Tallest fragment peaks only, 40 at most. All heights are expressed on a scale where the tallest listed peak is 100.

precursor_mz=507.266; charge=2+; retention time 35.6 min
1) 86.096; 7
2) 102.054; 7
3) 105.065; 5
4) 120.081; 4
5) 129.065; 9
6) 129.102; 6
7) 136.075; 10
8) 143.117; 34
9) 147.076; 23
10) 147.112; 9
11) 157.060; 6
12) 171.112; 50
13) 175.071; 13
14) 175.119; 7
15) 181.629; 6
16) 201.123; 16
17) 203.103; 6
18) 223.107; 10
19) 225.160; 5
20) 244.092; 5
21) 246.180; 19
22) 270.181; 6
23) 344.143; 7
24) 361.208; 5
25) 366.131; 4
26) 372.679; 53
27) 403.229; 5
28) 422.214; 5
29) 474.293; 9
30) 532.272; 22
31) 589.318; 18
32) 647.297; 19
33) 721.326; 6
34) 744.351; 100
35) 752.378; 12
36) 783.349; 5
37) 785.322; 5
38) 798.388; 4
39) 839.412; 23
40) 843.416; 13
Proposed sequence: AVVPDEVER, probability 0.99
Mods: none; Molecular formula: C43H72N12O16; Calculated monoisotopic mass: 1012.5189 Da; Specificity: one end was not made by the enzyme; Residues whose order the peaks leave open: A1-V2, V7-E8
Matched peaks: 744.351 [y6] | 372.679 [y6 2+] | 171.112 [b2] | 143.117 [a2] | 839.412 [b8] | 532.272 [y4] | 647.297 [y5] | 843.416 [y7] | 175.119 [y1] | 102.054 [imm E] | 344.143 [internal DEV] | 270.181 [b3] | 422.214 [y7 2+] | 403.229 [y3]

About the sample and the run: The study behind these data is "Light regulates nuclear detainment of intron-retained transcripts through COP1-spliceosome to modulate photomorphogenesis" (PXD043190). The sample was prepared from Arabidopsis thaliana. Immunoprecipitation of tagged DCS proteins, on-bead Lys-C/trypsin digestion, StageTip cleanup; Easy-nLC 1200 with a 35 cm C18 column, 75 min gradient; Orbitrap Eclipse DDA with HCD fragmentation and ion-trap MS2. The peptides come from proteins digested with trypsin. Fragmentation technique: HCD.